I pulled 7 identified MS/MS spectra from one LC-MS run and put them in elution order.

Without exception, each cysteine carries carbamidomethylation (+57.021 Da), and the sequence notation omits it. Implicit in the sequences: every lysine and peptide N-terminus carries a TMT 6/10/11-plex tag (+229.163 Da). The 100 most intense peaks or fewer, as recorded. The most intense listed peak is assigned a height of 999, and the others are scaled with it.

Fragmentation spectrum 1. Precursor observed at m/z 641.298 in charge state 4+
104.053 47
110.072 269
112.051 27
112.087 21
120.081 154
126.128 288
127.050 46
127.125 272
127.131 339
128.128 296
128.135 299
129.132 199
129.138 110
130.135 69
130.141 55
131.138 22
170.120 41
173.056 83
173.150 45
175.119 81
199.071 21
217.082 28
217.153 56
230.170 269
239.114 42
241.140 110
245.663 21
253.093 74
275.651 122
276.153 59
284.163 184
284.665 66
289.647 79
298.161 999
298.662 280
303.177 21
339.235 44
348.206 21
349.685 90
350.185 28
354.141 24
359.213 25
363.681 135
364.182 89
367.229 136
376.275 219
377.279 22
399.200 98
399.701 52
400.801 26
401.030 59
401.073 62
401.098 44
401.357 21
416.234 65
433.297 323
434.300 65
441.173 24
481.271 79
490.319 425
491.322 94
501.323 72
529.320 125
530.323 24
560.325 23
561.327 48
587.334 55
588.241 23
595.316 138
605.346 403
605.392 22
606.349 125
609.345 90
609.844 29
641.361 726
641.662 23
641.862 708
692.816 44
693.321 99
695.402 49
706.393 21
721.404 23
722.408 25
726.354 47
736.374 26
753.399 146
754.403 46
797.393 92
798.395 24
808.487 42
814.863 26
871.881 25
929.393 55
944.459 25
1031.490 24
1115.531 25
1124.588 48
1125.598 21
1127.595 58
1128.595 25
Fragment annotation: 104.053 [imm(M)]; 110.072 [imm(H)]; 120.081 [imm(F)]; 126.128 [tag reporter]; 127.125 [tag reporter]; 127.131 [tag reporter]; 128.128 [tag reporter]; 128.135 [tag reporter]; 129.132 [tag reporter]; 129.138 [tag reporter]; 130.135 [tag reporter]; 130.141 [tag reporter]; 131.138 [tag reporter]; 173.056 [internal-N[Deamidated]G]; 199.071 [internal-DT-H2O]; 217.082 [internal-DT]; 217.153 [y2^2]; 230.170 [tag ion]; 239.114 [internal-TH]; 241.140 [b2^2]; 245.663 [y3^2]; 253.093 [internal-HD]; 289.647 [b3-NH3^2]; 298.161 [b3^2]; 298.662 [b3^2+i]; 303.177 [y4^2]; 339.235 [a1]; 354.141 [internal-THD]; 363.681 [b4^2]; 364.182 [b4^2+i]; 367.229 [b1]; 376.275 [y1]; 377.279 [y1+i]; 399.200 [b5^2]; 399.701 [b5^2+i]; 433.297 [y2]; 434.300 [y2+i]; 441.173 [internal-STHD]; 481.271 [b2]; 490.319 [y3]; 491.322 [y3+i]; 587.334 [y4-H2O]; 595.316 [b3]; 605.346 [y4]; 606.349 [y4+i]; 692.816 [b10^2]; 706.393 [y5]; 726.354 [b4]; 797.393 [b5]; 798.395 [b5+i]; 944.459 [b6]; 1031.490 [b7]
Assignment: HNNMAFSTHDQDNDTN[Deamidated]GGK
Chance of being right: 85%
Explained intensity: 66%

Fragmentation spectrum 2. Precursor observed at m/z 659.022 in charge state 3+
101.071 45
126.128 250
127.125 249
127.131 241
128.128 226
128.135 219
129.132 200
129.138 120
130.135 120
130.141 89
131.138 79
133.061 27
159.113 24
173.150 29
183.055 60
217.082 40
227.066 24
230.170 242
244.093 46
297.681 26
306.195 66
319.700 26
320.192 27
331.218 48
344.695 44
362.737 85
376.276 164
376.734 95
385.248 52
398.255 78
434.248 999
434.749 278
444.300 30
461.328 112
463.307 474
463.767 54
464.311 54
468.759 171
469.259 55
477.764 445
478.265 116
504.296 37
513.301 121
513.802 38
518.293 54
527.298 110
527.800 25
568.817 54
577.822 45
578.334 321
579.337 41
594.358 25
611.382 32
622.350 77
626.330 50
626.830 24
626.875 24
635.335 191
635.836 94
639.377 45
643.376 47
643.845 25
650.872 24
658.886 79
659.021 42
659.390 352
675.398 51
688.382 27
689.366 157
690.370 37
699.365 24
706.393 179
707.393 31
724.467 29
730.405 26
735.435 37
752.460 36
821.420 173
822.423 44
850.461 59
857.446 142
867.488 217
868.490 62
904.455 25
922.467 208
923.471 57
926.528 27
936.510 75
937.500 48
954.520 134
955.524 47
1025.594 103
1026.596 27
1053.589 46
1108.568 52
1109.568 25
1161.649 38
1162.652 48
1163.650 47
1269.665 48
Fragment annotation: 101.071 [imm(Q)]; 126.128 [tag reporter]; 127.125 [tag reporter]; 127.131 [tag reporter]; 128.128 [tag reporter]; 128.135 [tag reporter]; 129.132 [tag reporter]; 129.138 [tag reporter]; 130.135 [tag reporter]; 130.141 [tag reporter]; 131.138 [tag reporter]; 217.082 [internal-TD]; 230.170 [tag ion]; 244.093 [internal-DQ]; 320.192 [b4^2]; 344.695 [y4-H2O^2]; 376.276 [y1]; 376.734 [b5^2]; 434.248 [b6^2]; 434.749 [b6^2+i]; 463.307 [y2]; 464.311 [y2+i]; 468.759 [b7-H2O^2]; 469.259 [b7-H2O^2+i]; 477.764 [b7^2]; 478.265 [b7^2+i]; 518.293 [b8-H2O^2]; 527.298 [b8^2]; 527.800 [b8^2+i]; 568.817 [b9-H2O^2]; 577.822 [b9^2]; 578.334 [y3]; 579.337 [y3+i]; 611.382 [a4]; 622.350 [b4-NH3]; 626.330 [b10-H2O^2]; 626.830 [b10-H2O^2+i]; 635.335 [b10^2]; 635.836 [b10^2+i]; 639.377 [b4]; 659.021 [precursor^3]; 688.382 [y4-H2O]; 689.366 [y4-NH3]; 690.370 [y4-NH3+i]; 699.365 [b11^2]; 706.393 [y4]; 707.393 [y4+i]; 724.467 [a5]; 735.435 [b5-NH3]; 752.460 [b5]; 821.420 [y5]; 822.423 [y5+i]; 850.461 [b6-NH3]; 867.488 [b6]; 868.490 [b6+i]; 904.455 [y6-H2O]; 922.467 [y6]; 923.471 [y6+i]; 926.528 [a7]; 936.510 [b7-H2O]; 937.500 [b7-NH3]; 954.520 [b7]; 955.524 [b7+i]; 1025.594 [a8]; 1026.596 [a8+i]; 1053.589 [b8]; 1108.568 [y8]; 1109.568 [y8+i]; 1269.665 [b10]
Assignment: RD[Dehydrated]GVLDSVTDQDSK
Chance of being right: 85%
Explained intensity: 82%

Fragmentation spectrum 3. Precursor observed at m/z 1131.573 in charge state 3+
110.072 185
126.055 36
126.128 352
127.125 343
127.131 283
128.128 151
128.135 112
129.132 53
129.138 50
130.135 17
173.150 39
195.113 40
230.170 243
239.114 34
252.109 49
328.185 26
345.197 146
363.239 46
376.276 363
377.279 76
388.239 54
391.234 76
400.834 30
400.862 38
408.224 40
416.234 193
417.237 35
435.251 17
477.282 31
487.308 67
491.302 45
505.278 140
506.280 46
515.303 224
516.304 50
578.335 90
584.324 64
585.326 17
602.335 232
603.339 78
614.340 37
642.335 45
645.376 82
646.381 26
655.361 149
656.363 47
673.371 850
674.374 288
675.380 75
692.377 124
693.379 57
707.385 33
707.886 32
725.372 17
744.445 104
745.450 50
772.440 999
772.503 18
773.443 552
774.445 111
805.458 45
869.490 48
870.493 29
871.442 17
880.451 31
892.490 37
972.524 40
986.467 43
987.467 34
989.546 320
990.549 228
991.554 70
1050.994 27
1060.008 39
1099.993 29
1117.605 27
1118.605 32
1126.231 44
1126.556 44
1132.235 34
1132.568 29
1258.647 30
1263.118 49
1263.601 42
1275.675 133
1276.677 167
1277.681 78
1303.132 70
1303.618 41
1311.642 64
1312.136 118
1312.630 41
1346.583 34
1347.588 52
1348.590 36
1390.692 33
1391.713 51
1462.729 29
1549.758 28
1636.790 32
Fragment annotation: 110.072 [imm(H)]; 126.128 [tag reporter]; 127.125 [tag reporter]; 127.131 [tag reporter]; 128.128 [tag reporter]; 128.135 [tag reporter]; 129.132 [tag reporter]; 129.138 [tag reporter]; 130.135 [tag reporter]; 195.113 [internal-PP]; 230.170 [tag ion]; 239.114 [internal-HT]; 252.109 [internal-NH]; 345.197 [b1]; 376.276 [y1]; 377.279 [y1+i]; 388.239 [a2]; 391.234 [internal-VPPP]; 408.224 [internal-PPVN]; 416.234 [b2]; 417.237 [b2+i]; 487.308 [a3]; 491.302 [y2]; 505.278 [internal-PPPVN]; 506.280 [internal-PPPVN+i]; 515.303 [b3]; 516.304 [b3+i]; 578.335 [y3]; 584.324 [b4-H2O]; 585.326 [b4-H2O+i]; 602.335 [b4]; 603.339 [b4+i]; 642.335 [internal-PPPVNH]; 645.376 [a5]; 646.381 [a5+i]; 655.361 [b5-H2O]; 656.363 [b5-H2O+i]; 673.371 [b5]; 674.374 [b5+i]; 675.380 [b5+2i]; 692.377 [y4]; 693.379 [y4+i]; 707.385 [b12^2]; 707.886 [b12^2+i]; 744.445 [a6]; 745.450 [a6+i]; 772.440 [b6]; 773.443 [b6+i]; 774.445 [b6+2i]; 805.458 [y5]; 869.490 [b7]; 870.493 [b7+i]; 892.490 [y6]; 972.524 [y7-NH3]; 989.546 [y7]; 990.549 [y7+i]; 991.554 [y7+2i]; 1117.605 [y8]; 1118.605 [y8+i]; 1258.647 [y10-NH3]; 1275.675 [y10]; 1276.677 [y10+i]; 1277.681 [y10+2i]; 1390.692 [y11]
Assignment: DAVSAVPPPVNHTQDSSAN[Deamidated]GTQPSLNSDK
Chance of being right: 98%
Explained intensity: 86% | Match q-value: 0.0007

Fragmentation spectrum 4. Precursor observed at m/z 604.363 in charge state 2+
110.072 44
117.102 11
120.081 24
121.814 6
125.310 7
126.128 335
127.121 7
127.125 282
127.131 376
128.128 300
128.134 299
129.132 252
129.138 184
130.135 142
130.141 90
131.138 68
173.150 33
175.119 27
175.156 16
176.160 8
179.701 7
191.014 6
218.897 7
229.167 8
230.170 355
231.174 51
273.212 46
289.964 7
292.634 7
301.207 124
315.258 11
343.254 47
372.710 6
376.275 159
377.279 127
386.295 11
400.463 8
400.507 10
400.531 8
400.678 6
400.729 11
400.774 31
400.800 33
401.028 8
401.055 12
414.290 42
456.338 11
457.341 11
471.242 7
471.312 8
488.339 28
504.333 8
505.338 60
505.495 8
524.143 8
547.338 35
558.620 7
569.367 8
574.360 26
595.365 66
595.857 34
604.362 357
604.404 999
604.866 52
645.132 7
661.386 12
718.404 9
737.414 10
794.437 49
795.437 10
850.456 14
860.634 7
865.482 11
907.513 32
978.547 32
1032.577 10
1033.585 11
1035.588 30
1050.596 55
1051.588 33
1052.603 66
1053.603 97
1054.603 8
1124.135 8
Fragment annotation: 126.128 [tag reporter]; 127.121 [tag reporter]; 127.125 [tag reporter]; 127.131 [tag reporter]; 128.128 [tag reporter]; 128.134 [tag reporter]; 129.132 [tag reporter]; 129.138 [tag reporter]; 130.135 [tag reporter]; 130.141 [tag reporter]; 131.138 [tag reporter]; 230.170 [tag ion]; 231.174 [tag ion+i]; 273.212 [a1]; 301.207 [b1]; 376.275 [y1]; 386.295 [a2]; 414.290 [b2]; 471.312 [b3]; 547.338 [y3]; 604.362 [precursor^2]; 604.866 [precursor^2+i]; 661.386 [b4]; 718.404 [b5]; 737.414 [y4]; 794.437 [y5]; 795.437 [y5+i]; 907.513 [y6]
Assignment: AIGW[Trp->Kynurenin]GNK
Chance of being right: 90%
Explained intensity: 63% | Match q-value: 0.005

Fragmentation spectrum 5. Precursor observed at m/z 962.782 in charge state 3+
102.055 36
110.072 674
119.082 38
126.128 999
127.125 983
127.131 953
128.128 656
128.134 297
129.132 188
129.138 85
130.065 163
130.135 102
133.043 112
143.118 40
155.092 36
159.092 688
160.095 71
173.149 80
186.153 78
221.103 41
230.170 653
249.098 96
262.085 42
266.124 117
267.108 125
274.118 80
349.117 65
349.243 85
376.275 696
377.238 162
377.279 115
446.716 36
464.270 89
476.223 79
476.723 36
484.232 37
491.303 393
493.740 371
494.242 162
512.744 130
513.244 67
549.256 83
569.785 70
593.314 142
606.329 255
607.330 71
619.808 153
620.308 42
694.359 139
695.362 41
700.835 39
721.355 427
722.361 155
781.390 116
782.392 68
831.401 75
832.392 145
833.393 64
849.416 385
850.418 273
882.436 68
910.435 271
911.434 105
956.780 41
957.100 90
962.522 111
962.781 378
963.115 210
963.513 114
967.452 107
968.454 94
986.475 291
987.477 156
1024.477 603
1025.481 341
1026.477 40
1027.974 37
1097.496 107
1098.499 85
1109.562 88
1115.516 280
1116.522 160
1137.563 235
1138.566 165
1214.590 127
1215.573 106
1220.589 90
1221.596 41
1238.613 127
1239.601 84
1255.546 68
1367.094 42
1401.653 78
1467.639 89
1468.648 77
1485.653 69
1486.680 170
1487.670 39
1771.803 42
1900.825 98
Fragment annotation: 102.055 [imm(E)]; 110.072 [imm(H)]; 126.128 [tag reporter]; 127.125 [tag reporter]; 127.131 [tag reporter]; 128.128 [tag reporter]; 128.134 [tag reporter]; 129.132 [tag reporter]; 129.138 [tag reporter]; 130.135 [tag reporter]; 133.043 [imm(C(cam))]; 159.092 [imm(W)]; 160.095 [imm(W)+i]; 230.170 [tag ion]; 249.098 [internal-EH-H2O]; 262.085 [internal-TC]; 266.124 [internal-HQ]; 267.108 [internal-EH]; 274.118 [internal-SW]; 349.117 [internal-TCS]; 349.243 [a1]; 376.275 [y1]; 377.238 [b1]; 377.279 [y1+i]; 464.270 [b2]; 491.303 [y2]; 493.740 [y6^2]; 494.242 [y6^2+i]; 549.256 [y7-H2O^2]; 593.314 [b3]; 606.329 [y3]; 607.330 [y3+i]; 694.359 [b4]; 695.362 [b4+i]; 700.835 [y9^2]; 721.355 [y4]; 722.361 [y4+i]; 781.390 [b5]; 782.392 [b5+i]; 831.401 [y5-H2O]; 832.392 [y5-NH3]; 833.393 [y5-NH3+i]; 849.416 [y5]; 850.418 [y5+i]; 882.436 [a6]; 910.435 [b6]; 911.434 [b6+i]; 956.780 [precursor-NH3^3]; 967.452 [b7]; 968.454 [b7+i]; 986.475 [y6]; 987.477 [y6+i]; 1024.477 [b8]; 1025.481 [b8+i]; 1026.477 [b8+2i]; 1097.496 [y7-H2O]; 1098.499 [y7-H2O+i]; 1109.562 [a9]; 1115.516 [y7]; 1116.522 [y7+i]; 1137.563 [b9]; 1138.566 [b9+i]; 1214.590 [y8]; 1220.589 [b10-H2O]; 1221.596 [b10-H2O+i]; 1238.613 [b10]
Assignment: FSETSEGGITCSWVEHQDDDK as its M+1 isotope
Chance of being right: 99%
Explained intensity: 83% | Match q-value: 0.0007

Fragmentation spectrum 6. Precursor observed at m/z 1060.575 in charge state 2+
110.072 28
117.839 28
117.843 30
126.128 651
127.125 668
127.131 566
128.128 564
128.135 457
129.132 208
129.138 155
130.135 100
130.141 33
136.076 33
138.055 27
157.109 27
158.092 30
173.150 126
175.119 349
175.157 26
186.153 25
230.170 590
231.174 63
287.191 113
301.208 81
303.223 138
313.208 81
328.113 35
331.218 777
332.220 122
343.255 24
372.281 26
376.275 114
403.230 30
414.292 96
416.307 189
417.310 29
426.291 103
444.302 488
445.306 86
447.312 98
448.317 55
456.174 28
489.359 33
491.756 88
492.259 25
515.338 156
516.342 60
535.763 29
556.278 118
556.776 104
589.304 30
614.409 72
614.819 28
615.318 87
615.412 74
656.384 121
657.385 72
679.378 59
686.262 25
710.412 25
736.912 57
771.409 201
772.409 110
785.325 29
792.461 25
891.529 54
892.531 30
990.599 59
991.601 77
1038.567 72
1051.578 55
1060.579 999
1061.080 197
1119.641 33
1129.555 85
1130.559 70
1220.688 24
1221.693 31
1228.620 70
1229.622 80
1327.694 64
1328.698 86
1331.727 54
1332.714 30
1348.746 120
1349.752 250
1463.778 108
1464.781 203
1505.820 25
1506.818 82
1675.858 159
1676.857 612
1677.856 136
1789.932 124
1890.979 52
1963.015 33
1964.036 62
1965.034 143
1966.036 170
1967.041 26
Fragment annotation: 126.128 [tag reporter]; 127.125 [tag reporter]; 127.131 [tag reporter]; 128.128 [tag reporter]; 128.135 [tag reporter]; 129.132 [tag reporter]; 129.138 [tag reporter]; 130.135 [tag reporter]; 130.141 [tag reporter]; 136.076 [imm(Y)]; 157.109 [y1-H2O]; 158.092 [y1-NH3]; 175.119 [y1]; 230.170 [tag ion]; 231.174 [tag ion+i]; 303.223 [a1]; 328.113 [internal-PDD]; 331.218 [b1]; 332.220 [b1+i]; 403.230 [y3]; 416.307 [a2]; 417.310 [a2+i]; 426.291 [b2-H2O]; 444.302 [b2]; 445.306 [b2+i]; 456.174 [internal-PDDQ]; 656.384 [b4]; 657.385 [b4+i]; 679.378 [y5]; 686.262 [internal-PDDQTE]; 771.409 [b5]; 772.409 [b5+i]; 792.461 [y6]; 891.529 [y7]; 892.531 [y7+i]; 990.599 [y8]; 991.601 [y8+i]; 1119.641 [y9]; 1129.555 [b8]; 1130.559 [b8+i]; 1220.688 [y10]; 1221.693 [y10+i]; 1228.620 [b9]; 1229.622 [b9+i]; 1327.694 [b10]; 1328.698 [b10+i]; 1331.727 [y11-NH3]; 1348.746 [y11]; 1349.752 [y11+i]; 1463.778 [y12]; 1464.781 [y12+i]; 1675.858 [y14]; 1676.857 [y14+i]; 1677.856 [y14+2i]
Assignment: TLPDDQTEVVIYIVER as its M+1 isotope
Chance of being right: 90%
Explained intensity: 70%

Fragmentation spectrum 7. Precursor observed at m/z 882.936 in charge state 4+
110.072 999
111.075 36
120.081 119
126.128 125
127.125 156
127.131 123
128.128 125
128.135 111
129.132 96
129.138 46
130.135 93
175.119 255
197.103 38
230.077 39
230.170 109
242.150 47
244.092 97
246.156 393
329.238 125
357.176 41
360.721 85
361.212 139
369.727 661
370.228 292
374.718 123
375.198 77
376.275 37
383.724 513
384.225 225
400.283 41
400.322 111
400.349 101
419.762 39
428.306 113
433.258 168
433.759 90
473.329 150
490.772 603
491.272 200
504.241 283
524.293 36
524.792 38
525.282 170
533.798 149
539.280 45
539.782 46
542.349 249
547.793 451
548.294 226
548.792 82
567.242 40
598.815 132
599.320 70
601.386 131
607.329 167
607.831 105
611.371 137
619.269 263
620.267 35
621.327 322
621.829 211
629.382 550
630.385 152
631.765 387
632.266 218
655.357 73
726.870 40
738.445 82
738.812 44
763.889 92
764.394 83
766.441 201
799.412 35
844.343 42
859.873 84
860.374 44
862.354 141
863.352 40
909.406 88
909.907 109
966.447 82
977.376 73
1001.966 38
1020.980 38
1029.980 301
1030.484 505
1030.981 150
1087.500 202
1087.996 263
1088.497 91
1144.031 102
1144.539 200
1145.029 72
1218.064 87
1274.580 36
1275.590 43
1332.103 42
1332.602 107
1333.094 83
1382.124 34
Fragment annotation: 110.072 [imm(H)]; 111.075 [imm(H)+i]; 120.081 [imm(F)]; 126.128 [tag reporter]; 127.125 [tag reporter]; 127.131 [tag reporter]; 128.128 [tag reporter]; 128.135 [tag reporter]; 129.132 [tag reporter]; 129.138 [tag reporter]; 130.135 [tag reporter]; 175.119 [y1]; 230.077 [internal-DN]; 230.170 [tag ion]; 242.150 [internal-GAL]; 244.092 [internal-DQ]; 246.156 [y2]; 329.238 [b1]; 357.176 [internal-LDGA]; 374.718 [b5-H2O^2]; 375.198 [y3]; 383.724 [b5^2]; 384.225 [b5^2+i]; 428.306 [b2]; 433.258 [b6^2]; 433.759 [b6^2+i]; 490.772 [b7^2]; 491.272 [b7^2+i]; 504.241 [y4]; 539.280 [b8-NH3^2]; 539.782 [b8-NH3^2+i]; 542.349 [b3]; 547.793 [b8^2]; 548.294 [b8^2+i]; 548.792 [b8^2+2i]; 567.242 [y9^2]; 601.386 [a4]; 611.371 [b4-H2O]; 619.269 [y5]; 620.267 [y5+i]; 621.327 [b9^2]; 621.829 [b9^2+i]; 629.382 [b4]; 630.385 [b4+i]; 631.765 [y10^2]; 632.266 [y10^2+i]; 726.870 [b11-NH3^2]; 738.445 [a5]; 738.812 [y12^2]; 763.889 [b12^2]; 764.394 [b12^2+i]; 766.441 [b5]; 799.412 [b13^2]; 844.343 [y7-H2O]; 859.873 [y14^2]; 860.374 [y14^2+i]; 862.354 [y7]; 863.352 [y7+i]; 909.406 [y15^2]; 909.907 [y15^2+i]; 977.376 [y8]; 1020.980 [y18-H2O^2]; 1029.980 [y18^2]; 1030.484 [y18^2+i]; 1030.981 [y18^2+2i]; 1087.500 [y19^2]; 1087.996 [y19^2+i]; 1088.497 [y19^2+2i]; 1144.031 [y20^2]; 1144.539 [y20^2+i]; 1332.103 [y23^2]; 1332.602 [y23^2+i]; 1333.094 [y23^2+2i]
Assignment: VVNSHVDNFLDGALVLEVDERDQDDEEAR as its M+1 isotope
Chance of being right: 99%
Explained intensity: 80% | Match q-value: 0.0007

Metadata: Sample source (organism): Rattus norvegicus. Thermal proteome profiling is applied to tissues from animals dosed with the histone deacetylase inhibitor panobinostat, and to whole blood, to map proteome-wide thermal stability and organ-specific target and off-target engagement. Samples heated across a temperature range are multiplexed with TMT10 labels, so each run holds several temperature points. Digestion of the proteins employed trypsin. Acquisition: HCD on Q Exactive.